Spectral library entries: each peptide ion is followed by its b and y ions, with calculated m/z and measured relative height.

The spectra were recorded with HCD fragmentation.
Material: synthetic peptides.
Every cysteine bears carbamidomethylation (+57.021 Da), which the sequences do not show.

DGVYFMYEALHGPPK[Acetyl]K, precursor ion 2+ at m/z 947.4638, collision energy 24
pk 147.113 15 (y1)
pk 272.124 70 (b3)
pk 435.187 14 (b4)
pk 511.324 71 (y4)
pk 568.345 100 (y5)
pk 705.404 58 (y6)
pk 730.374 62 (y12^2+)
pk 811.905 73 (y13^2+)
pk 889.525 21 (y8)
pk 889.950 24 (y15^2+)
pk 1018.568 60 (y9)
pk 1076.439 24 (b9)
pk 1181.631 83 (y10)
pk 1312.672 73 (y11)
pk 1326.582 47 (b11)
pk 1383.604 54 (b12)
pk 1459.740 46 (y12)
pk 1622.804 16 (y13)

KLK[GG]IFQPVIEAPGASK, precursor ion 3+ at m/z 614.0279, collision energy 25
pk 147.113 1 (y1)
pk 234.145 2 (y2)
pk 372.742 10 (b5^2+)
pk 386.714 7 (y8^2+)
pk 436.771 33 (b6^2+)
pk 459.256 29 (y5)
pk 484.324 4 (b3)
pk 484.774 70 (y10^2+)
pk 485.298 42 (b7^2+)
pk 530.293 22 (y6)
pk 534.832 30 (b8^2+)
pk 548.803 2 (y11^2+)
pk 591.374 10 (b9^2+)
pk 597.408 15 (b4)
pk 655.895 4 (b10^2+)
pk 659.336 46 (y7)
pk 691.414 2 (b11^2+)
pk 744.477 16 (b5)
pk 772.420 100 (y8)
pk 856.491 4 (y15^2+)
pk 871.488 13 (y9)
pk 872.535 67 (b6)
pk 968.541 67 (y10)
pk 1068.656 9 (b8)

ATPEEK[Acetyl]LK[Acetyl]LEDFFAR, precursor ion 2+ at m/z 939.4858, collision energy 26
pk 175.119 3 (y1)
pk 246.156 4 (y2)
pk 393.224 4 (y3)
pk 540.293 6 (y4)
pk 655.320 6 (y5)
pk 698.336 2 (b6)
pk 740.396 2 (y11^2+)
pk 784.362 12 (y6)
pk 811.420 3 (b7)
pk 853.443 100 (y13^2+)
pk 897.446 19 (y7)
pk 903.967 2 (y14^2+)
pk 981.525 4 (b8)
pk 1067.552 18 (y8)
pk 1094.609 1 (b9)
pk 1180.636 12 (y9)
pk 1350.742 7 (y10)
pk 1479.784 4 (y11)
pk 1705.880 3 (y13)

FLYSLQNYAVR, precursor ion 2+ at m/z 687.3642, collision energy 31
pk 175.119 12 (y1)
pk 261.160 47 (b2)
pk 274.187 5 (y2)
pk 345.224 9 (y3)
pk 424.223 5 (b3)
pk 432.240 2 (y7^2+)
pk 508.288 9 (y4)
pk 511.255 3 (b4)
pk 557.288 4 (y9^2+)
pk 622.331 29 (y5)
pk 750.389 58 (y6)
pk 863.473 37 (y7)
pk 950.505 91 (y8)
pk 1113.569 100 (y9)
pk 1226.653 5 (y10)

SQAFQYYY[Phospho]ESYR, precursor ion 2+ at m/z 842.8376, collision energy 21
pk 175.119 8 (y1)
pk 216.098 79 (b2)
pk 287.135 76 (b3)
pk 425.214 16 (y3)
pk 434.203 39 (b4)
pk 554.257 7 (y4)
pk 562.262 26 (b5)
pk 626.240 7 (y8^2+)
pk 699.774 18 (y9^2+)
pk 725.325 24 (b6)
pk 735.292 40 (y10^2+)
pk 797.287 40 (y5)
pk 960.350 64 (y6)
pk 1123.413 100 (y7)
pk 1251.472 31 (y8)
pk 1398.540 40 (y9)
pk 1469.577 51 (y10)